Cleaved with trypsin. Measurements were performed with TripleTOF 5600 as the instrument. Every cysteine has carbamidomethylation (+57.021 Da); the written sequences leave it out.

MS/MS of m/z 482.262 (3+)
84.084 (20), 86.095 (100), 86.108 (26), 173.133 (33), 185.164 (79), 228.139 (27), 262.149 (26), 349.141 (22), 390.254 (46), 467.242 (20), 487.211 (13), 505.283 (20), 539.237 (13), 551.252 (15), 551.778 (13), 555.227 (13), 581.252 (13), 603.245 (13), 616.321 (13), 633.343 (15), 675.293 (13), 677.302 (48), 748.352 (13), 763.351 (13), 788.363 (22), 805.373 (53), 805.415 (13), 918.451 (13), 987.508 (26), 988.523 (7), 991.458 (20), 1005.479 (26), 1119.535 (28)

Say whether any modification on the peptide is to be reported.
No reportable modification.

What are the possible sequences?
LVINSLGDQDSRK, very strong, 99%

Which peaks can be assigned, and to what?
imm. L/I (86.095), a2+ (185.164), y3+ (390.254), y5+ (633.343), y6+ (748.352), y7-NH3+ (788.363), y7+ (805.373), y8+ (918.451), y9+ (1005.479), y10+ (1119.535)

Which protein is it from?
Histidine--tRNA ligase (hisS, O32039), residues 162 to 174.